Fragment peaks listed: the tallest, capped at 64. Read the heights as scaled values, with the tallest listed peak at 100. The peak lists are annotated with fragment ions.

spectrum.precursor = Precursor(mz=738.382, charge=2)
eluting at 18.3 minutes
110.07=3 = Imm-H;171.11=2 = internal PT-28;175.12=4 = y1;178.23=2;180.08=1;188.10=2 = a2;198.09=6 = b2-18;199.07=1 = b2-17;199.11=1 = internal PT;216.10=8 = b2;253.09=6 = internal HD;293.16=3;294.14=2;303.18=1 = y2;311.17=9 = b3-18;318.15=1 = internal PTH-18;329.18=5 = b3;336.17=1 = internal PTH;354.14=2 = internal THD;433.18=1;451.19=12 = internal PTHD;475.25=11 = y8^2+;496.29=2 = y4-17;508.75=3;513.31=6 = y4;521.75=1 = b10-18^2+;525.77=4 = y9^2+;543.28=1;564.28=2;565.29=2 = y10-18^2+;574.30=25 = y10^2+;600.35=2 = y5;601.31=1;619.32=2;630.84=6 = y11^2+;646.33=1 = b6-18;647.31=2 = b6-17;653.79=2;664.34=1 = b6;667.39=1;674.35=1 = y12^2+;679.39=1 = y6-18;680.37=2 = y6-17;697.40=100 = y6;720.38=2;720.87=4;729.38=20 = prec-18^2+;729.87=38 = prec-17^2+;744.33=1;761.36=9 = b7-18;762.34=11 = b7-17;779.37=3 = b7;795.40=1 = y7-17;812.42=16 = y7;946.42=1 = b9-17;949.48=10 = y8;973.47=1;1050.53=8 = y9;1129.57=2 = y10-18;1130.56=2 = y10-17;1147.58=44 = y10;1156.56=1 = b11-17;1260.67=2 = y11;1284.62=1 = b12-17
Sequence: QSLPTHDPSPLQR (99%)
Mods: none | Molecular formula: C63H102N20O21 | Calculated monoisotopic mass: 1474.7528 Da | Bonds covered: 11 of 12 | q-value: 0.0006 | Source protein: Receptor tyrosine-protein kinase erbB-2 (ERBB2, P04626) | Termini: one end was not made by the enzyme | Order taken from the database: P10-L11

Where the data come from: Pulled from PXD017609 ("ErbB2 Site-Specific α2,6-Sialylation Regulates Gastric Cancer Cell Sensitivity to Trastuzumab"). The biological source of the sample is Homo sapiens. Experimental condition: material: ErbB2 immunoprecipitate, gel band. Digest: trypsin. Measured on Orbitrap Fusion (HCD).